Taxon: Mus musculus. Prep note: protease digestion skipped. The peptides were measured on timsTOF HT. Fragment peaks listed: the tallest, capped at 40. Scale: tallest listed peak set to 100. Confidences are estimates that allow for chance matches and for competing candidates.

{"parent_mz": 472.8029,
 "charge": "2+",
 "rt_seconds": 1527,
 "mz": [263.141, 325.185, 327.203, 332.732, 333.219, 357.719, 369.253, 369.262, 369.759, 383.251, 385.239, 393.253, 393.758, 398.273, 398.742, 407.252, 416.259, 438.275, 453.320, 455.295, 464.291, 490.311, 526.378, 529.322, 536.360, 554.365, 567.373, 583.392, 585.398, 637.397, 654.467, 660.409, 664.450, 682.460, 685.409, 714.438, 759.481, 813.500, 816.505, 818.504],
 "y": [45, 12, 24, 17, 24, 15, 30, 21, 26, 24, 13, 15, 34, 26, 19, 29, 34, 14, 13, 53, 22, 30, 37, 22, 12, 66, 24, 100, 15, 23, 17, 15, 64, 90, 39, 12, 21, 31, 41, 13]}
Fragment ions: y2+ 263.141, y4+ 490.311, y6+ 660.409, y7+ 759.481, y8+ 816.505, b5+ 455.295, b6+ 583.392, b7+ 682.460, b8+ 813.500, b8++ 407.252, b4-NH3+ 325.185, b5-NH3+ 438.275, b7-H2O+ 664.450, b7-H2O++ 332.732, b7-NH3++ 333.219, b8-NH3++ 398.742, a7+ 654.467, p-NH3++ 464.291, internal GVGL 327.203, internal VGLK 398.273
Suggested sequence: KGVGLKVMI, probability 99%
Chemical formula: C43H81N11O10S
Monoisotopic mass: 943.5889 Da
Precursor error: +2.5 ppm
Explained intensity: 59%
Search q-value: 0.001
Source protein: Sorbitol dehydrogenase (Sord, Q64442)
Location: 340-348
Observed mass: 943.591 Da
Stretches of unproven order: G4-L5